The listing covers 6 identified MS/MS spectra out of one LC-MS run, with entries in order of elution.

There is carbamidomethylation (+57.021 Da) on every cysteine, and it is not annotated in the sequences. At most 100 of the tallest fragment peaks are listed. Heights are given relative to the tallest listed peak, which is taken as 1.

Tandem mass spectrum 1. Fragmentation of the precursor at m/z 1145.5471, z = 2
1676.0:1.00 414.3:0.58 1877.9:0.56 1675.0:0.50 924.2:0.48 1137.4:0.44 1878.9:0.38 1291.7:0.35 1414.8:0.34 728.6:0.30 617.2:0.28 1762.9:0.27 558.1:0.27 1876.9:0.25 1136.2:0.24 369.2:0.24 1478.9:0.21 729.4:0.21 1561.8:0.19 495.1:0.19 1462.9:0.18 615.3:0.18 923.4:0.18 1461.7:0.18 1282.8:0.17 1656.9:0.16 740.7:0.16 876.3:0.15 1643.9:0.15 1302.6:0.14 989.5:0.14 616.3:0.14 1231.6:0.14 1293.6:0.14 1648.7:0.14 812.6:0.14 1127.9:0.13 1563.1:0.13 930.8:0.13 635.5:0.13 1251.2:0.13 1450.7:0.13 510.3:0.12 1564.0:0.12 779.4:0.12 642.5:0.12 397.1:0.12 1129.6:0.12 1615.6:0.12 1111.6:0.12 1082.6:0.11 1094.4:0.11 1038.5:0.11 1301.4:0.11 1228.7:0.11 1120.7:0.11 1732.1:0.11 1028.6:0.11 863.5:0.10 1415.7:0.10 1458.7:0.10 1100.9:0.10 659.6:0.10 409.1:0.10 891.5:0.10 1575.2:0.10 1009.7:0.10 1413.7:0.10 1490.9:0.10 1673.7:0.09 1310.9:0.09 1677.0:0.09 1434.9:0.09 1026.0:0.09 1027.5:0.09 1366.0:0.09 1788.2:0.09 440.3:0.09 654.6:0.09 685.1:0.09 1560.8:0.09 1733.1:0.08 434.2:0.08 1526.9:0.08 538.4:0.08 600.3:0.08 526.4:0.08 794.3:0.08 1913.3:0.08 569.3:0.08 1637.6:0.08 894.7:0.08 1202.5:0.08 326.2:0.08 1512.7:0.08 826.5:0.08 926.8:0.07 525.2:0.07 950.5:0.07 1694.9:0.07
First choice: SWQQSPDGLTYTFHLDPAAR, 90%
Molecular formula: C103H148N28O32
Monoisotopic mass: 2289.0814 Da
Precursor mass error: -0.8 ppm
Marked peaks: [(414.3, "y_4"), (642.5, "y_6"), (779.4, "y_7"), (926.8, "y_8"), (1027.5, "y_9"), (1291.7, "y_11"), (1461.7, "y_13"), (1673.7, "y_15"), (617.2, "b_5"), (1648.7, "b_14"), (1876.9, "b_16"), (397.1, "y_4-17"), (1656.9, "y_15-17"), (600.3, "b_5-17"), (1082.6, "b_10-18"), (1137.4, "parent-17(2+)"), (1462.9, "y_13 13C")]

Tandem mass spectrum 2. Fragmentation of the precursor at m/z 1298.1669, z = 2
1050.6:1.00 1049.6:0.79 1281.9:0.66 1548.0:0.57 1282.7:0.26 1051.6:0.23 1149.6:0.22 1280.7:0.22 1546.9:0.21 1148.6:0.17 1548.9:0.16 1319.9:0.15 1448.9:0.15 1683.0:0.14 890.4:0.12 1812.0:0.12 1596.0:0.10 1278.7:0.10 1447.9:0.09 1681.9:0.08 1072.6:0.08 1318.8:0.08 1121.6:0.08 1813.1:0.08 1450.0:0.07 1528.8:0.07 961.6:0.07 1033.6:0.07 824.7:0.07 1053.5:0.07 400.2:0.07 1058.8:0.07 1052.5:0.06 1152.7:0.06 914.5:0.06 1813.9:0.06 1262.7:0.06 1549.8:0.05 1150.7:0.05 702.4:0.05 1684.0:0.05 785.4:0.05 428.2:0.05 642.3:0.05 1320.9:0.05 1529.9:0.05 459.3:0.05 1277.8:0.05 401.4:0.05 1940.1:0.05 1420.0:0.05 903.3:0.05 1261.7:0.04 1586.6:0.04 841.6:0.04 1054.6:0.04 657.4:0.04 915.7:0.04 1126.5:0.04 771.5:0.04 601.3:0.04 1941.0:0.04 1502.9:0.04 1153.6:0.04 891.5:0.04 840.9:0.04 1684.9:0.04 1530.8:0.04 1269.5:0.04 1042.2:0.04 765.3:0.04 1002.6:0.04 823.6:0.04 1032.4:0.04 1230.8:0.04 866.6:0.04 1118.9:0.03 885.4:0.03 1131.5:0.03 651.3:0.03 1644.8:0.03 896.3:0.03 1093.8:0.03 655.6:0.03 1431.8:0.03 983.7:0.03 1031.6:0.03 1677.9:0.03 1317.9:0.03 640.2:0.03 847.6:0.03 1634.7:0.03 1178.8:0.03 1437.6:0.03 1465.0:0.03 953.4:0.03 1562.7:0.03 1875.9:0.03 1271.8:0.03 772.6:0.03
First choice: IELTEAKESFEGLVPSYTSNPGVK, 90%
Molecular formula: C116H183N27O40
Monoisotopic mass: 2594.3116 Da
Precursor mass error: +3.0 ppm
Marked peaks: [(400.2, "y_4"), (702.4, "y_7"), (1049.6, "y_10"), (1261.7, "y_12"), (1318.8, "y_13"), (1681.9, "y_16"), (841.6, "y_16(2+)"), (657.4, "b_6"), (914.5, "b_8"), (1277.8, "b_11"), (1546.9, "b_14"), (1031.6, "y_10-18"), (983.7, "b_9-18"), (1528.8, "b_14-18"), (1875.9, "b_17-18"), (1148.6, "y_11 or b_10"), (1447.9, "y_14 or b_13"), (915.7, "b_8 13C")]

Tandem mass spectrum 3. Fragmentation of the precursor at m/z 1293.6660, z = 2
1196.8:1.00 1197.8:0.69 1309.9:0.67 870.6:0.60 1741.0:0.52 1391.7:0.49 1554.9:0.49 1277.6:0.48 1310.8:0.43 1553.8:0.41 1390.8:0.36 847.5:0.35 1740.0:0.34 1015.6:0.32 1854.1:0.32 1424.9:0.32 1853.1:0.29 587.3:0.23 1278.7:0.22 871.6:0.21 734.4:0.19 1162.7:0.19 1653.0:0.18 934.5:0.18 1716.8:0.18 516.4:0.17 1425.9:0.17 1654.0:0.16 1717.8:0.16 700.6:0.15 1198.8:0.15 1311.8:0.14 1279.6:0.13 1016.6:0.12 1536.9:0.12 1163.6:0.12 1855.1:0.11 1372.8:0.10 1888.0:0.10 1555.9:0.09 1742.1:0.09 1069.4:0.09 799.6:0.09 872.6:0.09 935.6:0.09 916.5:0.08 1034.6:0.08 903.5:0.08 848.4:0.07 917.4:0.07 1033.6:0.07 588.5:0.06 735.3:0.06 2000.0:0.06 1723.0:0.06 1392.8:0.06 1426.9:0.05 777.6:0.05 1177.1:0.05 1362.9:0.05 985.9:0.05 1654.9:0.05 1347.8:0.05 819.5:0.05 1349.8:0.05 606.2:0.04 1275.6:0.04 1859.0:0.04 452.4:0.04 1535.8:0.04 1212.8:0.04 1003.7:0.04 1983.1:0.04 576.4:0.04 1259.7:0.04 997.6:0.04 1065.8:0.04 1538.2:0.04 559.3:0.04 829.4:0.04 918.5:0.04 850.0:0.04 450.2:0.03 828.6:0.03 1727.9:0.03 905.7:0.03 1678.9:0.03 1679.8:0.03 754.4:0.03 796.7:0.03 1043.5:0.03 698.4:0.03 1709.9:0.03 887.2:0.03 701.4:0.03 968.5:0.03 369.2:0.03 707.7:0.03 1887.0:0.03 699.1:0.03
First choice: YASQHFLSVEDLPNDAVLAIVER, 99%
Molecular formula: C116H180N30O37
Monoisotopic mass: 2585.3126 Da
Precursor mass error: +1.9 ppm
Marked peaks: [(516.4, "y_4"), (700.6, "y_6"), (799.6, "y_7"), (870.6, "y_8"), (1196.8, "y_11"), (1309.9, "y_12"), (1424.9, "y_13"), (1553.8, "y_14"), (777.6, "y_14(2+)"), (1653.0, "y_15"), (1740.0, "y_16"), (1853.1, "y_17"), (1069.4, "y_19(2+)"), (450.2, "b_4"), (734.4, "b_6"), (847.5, "b_7"), (934.5, "b_8"), (1033.6, "b_9"), (1162.7, "b_10"), (1277.6, "b_11"), (1390.8, "b_12"), (1716.8, "b_15"), (1887.0, "b_17"), (2000.0, "b_18"), (1535.8, "y_14-18"), (1536.9, "y_14-17"), (1723.0, "y_16-17"), (829.4, "b_7-18"), (916.5, "b_8-18"), (1015.6, "b_9-18"), (1259.7, "b_11-18"), (1372.8, "b_12-18"), (559.3, "a_5"), (819.5, "a_7"), (1859.0, "a_17"), (587.3, "b_5 or y_5"), (701.4, "y_6 13C"), (735.3, "b_6 13C"), (848.4, "b_7 13C"), (871.6, "y_8 13C"), (935.6, "b_8 13C"), (1163.6, "b_10 13C"), (1197.8, "y_11 13C"), (1278.7, "b_11 13C"), (1310.8, "y_12 13C"), (1425.9, "y_13 13C"), (1554.9, "y_14 13C"), (1654.0, "y_15 13C"), (1717.8, "b_15 13C"), (1854.1, "y_17 13C")]

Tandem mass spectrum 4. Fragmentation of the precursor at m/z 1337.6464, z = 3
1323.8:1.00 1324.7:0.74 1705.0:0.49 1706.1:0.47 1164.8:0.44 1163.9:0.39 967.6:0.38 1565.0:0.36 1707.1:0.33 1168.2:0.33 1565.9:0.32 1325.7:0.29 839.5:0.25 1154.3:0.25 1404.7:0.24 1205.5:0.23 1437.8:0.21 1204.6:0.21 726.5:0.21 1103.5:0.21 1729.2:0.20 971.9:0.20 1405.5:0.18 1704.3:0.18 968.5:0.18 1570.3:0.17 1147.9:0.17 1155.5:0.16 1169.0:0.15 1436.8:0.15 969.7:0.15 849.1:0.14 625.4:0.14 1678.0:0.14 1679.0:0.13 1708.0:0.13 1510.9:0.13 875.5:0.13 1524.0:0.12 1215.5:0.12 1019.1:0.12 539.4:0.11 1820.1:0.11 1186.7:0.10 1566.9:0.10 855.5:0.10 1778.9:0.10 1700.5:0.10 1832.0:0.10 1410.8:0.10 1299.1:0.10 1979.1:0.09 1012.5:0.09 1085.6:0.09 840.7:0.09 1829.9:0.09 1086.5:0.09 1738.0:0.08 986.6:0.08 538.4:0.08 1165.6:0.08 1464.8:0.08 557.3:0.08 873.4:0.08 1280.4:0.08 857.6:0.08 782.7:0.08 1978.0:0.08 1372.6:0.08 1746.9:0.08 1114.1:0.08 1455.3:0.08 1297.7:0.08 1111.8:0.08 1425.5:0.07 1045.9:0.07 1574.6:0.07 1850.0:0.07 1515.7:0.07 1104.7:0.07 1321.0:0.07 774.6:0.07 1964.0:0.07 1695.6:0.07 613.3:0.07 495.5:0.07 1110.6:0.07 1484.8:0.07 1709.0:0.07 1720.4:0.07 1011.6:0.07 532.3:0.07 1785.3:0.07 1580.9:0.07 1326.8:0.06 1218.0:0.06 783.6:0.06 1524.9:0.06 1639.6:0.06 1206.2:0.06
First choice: GAVSQIGPYTETPYDSYFSGNVIQICPVGALTSAEYR, 90%
Molecular formula: C179H268N44O59S
Monoisotopic mass: 4009.9044 Da
Precursor mass error: +3.2 ppm
Marked peaks: [(538.4, "y_4"), (625.4, "y_5"), (726.5, "y_6"), (839.5, "y_7"), (967.6, "y_9"), (1163.9, "y_11"), (1323.8, "y_12"), (1436.8, "y_13"), (1565.0, "y_14"), (1678.0, "y_15"), (1785.3, "y_32(2+)"), (613.3, "b_7"), (873.4, "b_9"), (1103.5, "b_11"), (1204.6, "b_12"), (1464.8, "b_14"), (1829.9, "b_17"), (539.4, "b_6-17"), (855.5, "b_9-18"), (1085.6, "b_11-18"), (1186.7, "b_12-18"), (1215.5, "b_23-18(2+)"), (840.7, "y_7 13C"), (968.5, "y_9 13C"), (1104.7, "b_11 13C"), (1324.7, "y_12 13C"), (1565.9, "y_14 13C"), (1679.0, "y_15 13C")]

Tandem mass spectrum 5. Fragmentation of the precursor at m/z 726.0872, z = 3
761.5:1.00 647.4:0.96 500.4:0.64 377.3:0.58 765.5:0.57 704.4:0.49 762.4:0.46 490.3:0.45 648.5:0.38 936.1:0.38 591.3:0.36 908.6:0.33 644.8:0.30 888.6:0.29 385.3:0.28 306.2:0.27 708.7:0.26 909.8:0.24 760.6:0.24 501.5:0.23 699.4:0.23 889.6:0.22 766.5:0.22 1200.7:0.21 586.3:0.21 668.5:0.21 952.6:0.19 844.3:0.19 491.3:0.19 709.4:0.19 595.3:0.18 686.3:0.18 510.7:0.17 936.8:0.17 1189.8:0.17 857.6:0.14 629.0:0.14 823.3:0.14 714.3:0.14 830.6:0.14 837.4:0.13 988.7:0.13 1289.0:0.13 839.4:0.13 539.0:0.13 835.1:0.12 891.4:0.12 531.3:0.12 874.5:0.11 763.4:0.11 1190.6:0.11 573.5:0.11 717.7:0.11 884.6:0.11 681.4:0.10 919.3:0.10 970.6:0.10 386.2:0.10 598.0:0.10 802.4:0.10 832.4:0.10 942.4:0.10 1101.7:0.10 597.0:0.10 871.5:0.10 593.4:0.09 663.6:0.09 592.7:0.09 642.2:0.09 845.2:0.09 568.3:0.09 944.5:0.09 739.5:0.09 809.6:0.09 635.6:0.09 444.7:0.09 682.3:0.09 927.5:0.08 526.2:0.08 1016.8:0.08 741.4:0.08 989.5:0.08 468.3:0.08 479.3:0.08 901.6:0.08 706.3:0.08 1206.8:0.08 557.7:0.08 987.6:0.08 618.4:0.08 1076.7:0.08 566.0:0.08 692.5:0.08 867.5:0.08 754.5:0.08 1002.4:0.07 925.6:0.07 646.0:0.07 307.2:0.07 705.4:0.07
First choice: VPDLIELQPALVQIFDPLR, 99%
Molecular formula: C102H166N24O28
Monoisotopic mass: 2175.2303 Da
Precursor mass error: +4.3 ppm
Marked peaks: [(385.3, "y_3"), (500.4, "y_4"), (647.4, "y_5"), (760.6, "y_6"), (888.6, "y_7"), (987.6, "y_8"), (908.6, "b_8"), (1076.7, "b_10"), (539.0, "b_10(2+)"), (1189.8, "b_11"), (595.3, "b_11(2+)"), (765.5, "b_14(2+)"), (871.5, "y_7-17"), (970.6, "y_8-17"), (867.5, "y_15-18(2+)"), (936.1, "b_17-18(2+)"), (386.2, "y_3 13C"), (501.5, "y_4 13C"), (648.5, "y_5 13C"), (909.8, "b_8 13C"), (1190.6, "b_11 13C")]

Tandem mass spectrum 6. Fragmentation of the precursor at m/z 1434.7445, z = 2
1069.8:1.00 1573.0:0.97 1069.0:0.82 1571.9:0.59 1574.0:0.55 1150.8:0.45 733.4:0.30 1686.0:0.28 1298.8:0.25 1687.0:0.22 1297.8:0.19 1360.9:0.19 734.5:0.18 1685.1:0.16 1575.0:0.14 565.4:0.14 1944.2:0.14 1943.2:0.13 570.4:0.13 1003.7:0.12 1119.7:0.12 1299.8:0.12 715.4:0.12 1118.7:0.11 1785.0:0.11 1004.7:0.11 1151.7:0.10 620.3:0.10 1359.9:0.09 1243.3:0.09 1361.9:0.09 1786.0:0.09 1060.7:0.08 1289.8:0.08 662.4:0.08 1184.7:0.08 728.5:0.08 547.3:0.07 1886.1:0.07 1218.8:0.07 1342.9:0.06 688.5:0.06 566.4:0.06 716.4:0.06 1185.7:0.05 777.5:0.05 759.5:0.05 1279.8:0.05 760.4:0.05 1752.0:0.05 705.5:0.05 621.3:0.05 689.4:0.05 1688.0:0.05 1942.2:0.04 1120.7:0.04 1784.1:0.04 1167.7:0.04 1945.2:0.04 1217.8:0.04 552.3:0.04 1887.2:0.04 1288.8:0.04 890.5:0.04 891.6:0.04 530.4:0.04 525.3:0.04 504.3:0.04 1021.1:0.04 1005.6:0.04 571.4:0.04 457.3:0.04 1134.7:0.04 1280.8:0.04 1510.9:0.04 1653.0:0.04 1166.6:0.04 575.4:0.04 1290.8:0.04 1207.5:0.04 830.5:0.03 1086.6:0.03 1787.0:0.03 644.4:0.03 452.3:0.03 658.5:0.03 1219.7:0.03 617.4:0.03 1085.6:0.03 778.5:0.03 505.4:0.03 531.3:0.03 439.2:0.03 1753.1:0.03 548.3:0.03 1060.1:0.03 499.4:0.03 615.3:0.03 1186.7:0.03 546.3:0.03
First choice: ADGAAAIYPPGTVIPDAAVDLMTQLLER, 99%
Molecular formula: C127H206N32O41S
Monoisotopic mass: 2867.4739 Da
Precursor mass error: +0.2 ppm
Marked peaks: [(530.4, "y_4"), (658.5, "y_5"), (759.5, "y_6"), (890.5, "y_7"), (1003.7, "y_8"), (1118.7, "y_9"), (1217.8, "y_10"), (1288.8, "y_11"), (1359.9, "y_12"), (1571.9, "y_14"), (1685.1, "y_15"), (1784.1, "y_16"), (1942.2, "y_18"), (1069.0, "y_20(2+)"), (457.3, "b_6"), (570.4, "b_7"), (733.4, "b_8"), (830.5, "b_9"), (1085.6, "b_12"), (1184.7, "b_13"), (1297.8, "b_14"), (1342.9, "y_12-17"), (439.2, "b_6-18"), (552.3, "b_7-18"), (715.4, "b_8-18"), (1166.6, "b_13-18"), (1279.8, "b_14-18"), (705.5, "a_8"), (571.4, "b_7 13C"), (734.5, "b_8 13C"), (1185.7, "b_13 13C"), (1280.8, "b_14-18 13C")]

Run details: The sample was obtained from Cutibacterium granulosum DSM 20700. Digestion enzyme: trypsin. Instrument: Orbitrap Fusion Lumos (fragmentation by CID). Low-resolution MS/MS; allow 0.5 m/z on fragment masses.